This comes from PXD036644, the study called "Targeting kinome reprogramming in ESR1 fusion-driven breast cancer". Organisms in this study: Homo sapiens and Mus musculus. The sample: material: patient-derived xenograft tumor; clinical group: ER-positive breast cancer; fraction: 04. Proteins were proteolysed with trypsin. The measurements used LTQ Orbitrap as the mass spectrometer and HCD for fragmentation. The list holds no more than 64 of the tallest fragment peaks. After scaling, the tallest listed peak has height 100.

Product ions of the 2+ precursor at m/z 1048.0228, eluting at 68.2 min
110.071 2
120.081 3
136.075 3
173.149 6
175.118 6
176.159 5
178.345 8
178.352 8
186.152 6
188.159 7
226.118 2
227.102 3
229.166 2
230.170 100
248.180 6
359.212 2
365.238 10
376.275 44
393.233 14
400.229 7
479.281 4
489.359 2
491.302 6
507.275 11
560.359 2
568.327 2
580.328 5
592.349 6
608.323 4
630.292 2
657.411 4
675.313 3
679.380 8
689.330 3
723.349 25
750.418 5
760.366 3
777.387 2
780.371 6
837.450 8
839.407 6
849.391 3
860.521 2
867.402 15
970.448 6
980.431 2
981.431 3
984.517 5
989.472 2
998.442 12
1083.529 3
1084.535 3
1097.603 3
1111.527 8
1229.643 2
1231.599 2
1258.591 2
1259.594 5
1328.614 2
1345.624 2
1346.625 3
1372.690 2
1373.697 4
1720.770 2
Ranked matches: {"(+229.16)-YNTDGSMLFSASTDK(+229.16)": "almost certain"}
Mods: a TMT 6/10/11-plex tag on the N-terminus and a TMT 6/10/11-plex tag on K15 | Formula: C85[13C]8H145N19[15N]2O31S | Calculated mass: 2094.0345 Da | Explained intensity: 75% | Bonds covered: 14 of 14 | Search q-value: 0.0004 | Measured neutral mass: 2094.031 Da | Cleavage: one end was not made by the enzyme
Peaks accounted for: 120.081 [immonium F]; 136.075 [immonium Y]; 230.170 [whole tag]; 365.238 [a1]; 376.275 [y1]; 393.233 [b1]; 479.281 [a2]; 491.302 [y2]; 507.275 [b2]; 580.328 [a3]; 592.349 [y3]; 608.323 [b3]; 679.380 [y4]; 723.349 [b4]; 750.418 [y5]; 780.371 [b5]; 837.450 [y6]; 839.407 [a6]; 849.391 [b6-H2O]; 867.402 [b6]; 970.448 [a7]; 980.431 [b7-H2O]; 981.431 [b7-H2O iso1]; 984.517 [y7]; 998.442 [b7]; 1083.529 [a8]; 1084.535 [a8 iso1]; 1097.603 [y8]; 1111.527 [b8]; 1258.591 [b9]; 1345.624 [b10]; 1346.625 [b10 iso1]; 1372.690 [y11]